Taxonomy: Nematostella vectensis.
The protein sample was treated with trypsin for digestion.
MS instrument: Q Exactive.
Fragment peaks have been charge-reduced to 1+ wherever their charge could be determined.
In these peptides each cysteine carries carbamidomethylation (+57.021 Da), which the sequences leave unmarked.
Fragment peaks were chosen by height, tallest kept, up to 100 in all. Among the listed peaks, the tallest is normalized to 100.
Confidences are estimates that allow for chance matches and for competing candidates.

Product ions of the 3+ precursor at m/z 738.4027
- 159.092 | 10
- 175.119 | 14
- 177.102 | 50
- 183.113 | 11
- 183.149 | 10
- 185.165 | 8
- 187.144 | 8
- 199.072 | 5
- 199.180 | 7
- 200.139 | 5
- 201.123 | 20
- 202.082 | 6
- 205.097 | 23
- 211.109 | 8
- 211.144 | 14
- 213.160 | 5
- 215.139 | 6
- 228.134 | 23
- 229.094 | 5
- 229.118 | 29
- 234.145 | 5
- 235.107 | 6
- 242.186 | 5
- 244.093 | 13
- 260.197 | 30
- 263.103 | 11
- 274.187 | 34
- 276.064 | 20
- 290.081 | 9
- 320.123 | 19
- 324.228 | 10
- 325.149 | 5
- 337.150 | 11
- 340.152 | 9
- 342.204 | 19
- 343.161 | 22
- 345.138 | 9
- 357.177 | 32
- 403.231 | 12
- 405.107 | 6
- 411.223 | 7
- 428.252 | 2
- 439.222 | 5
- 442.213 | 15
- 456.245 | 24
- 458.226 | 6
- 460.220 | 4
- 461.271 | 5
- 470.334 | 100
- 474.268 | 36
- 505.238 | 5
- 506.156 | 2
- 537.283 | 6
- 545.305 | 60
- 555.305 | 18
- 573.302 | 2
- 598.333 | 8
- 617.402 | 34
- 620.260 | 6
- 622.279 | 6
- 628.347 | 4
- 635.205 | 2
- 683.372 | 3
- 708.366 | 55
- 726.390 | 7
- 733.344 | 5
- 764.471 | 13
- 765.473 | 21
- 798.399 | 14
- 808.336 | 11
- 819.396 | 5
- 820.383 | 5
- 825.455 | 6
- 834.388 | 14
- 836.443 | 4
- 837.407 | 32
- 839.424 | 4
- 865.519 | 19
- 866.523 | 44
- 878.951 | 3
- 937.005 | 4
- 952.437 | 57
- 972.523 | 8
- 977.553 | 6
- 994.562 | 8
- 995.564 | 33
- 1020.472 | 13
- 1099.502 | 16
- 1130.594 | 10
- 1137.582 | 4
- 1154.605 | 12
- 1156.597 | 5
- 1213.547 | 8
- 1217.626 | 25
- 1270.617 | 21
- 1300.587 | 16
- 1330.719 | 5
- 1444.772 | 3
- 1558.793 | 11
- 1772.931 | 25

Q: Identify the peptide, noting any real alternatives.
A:
1) LDLVTLNNLSSAFVQHNLSK (prob. 99%)

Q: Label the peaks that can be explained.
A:
  201.123 a2
  211.109 b2-H2O
  229.118 b2
  234.145 y2
  342.204 b3
  461.271 y4
  598.333 y5
  726.390 y6
  825.455 y7
  836.443 y15 2+
  972.523 y8
  1130.594 y10
  1217.626 y11
  1330.719 y12
  1558.793 y14
  1772.931 y16

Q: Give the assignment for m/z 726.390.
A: The identity of the m/z 726.390 peak is y6: the last 6 residues (QHNLSK), charge 1+.